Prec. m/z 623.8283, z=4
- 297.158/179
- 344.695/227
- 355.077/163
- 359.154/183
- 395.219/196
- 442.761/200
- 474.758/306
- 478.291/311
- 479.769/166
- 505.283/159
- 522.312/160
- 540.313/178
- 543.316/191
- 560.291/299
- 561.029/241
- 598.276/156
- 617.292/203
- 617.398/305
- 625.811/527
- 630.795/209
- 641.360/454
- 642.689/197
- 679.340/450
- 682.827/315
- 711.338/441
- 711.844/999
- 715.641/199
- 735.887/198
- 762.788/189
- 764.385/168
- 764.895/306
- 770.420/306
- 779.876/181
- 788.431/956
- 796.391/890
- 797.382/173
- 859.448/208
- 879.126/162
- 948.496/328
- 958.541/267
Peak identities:
ion	m/z
y4	505.283
y8	948.496
y8++	474.758
y10++	560.291
y11++	625.811
y12++	682.827
y13++	711.338
y15++	796.391
b7	641.360
b8	788.431
b10	958.541
b10++	479.769
y11-NH3++	617.292
y13-CH4SO++	679.340
b8-H2O	770.420
b16-NH3++	764.385
Likeliest peptide: ASKTPVGFIGLGNMGNPM[+15.9949]AKNLMK - 80%; else ASKTPVGFIGLGNMGNPMAKNLM[+15.9949]K - 10%
The peaks do not settle the modification site.
Species: Mus musculus

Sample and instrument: Sample source (organism): Mus musculus. The sample: material: kidney; extract: endogenous peptide extract. The samples were not digested with a protease. Instrument: timsTOF HT.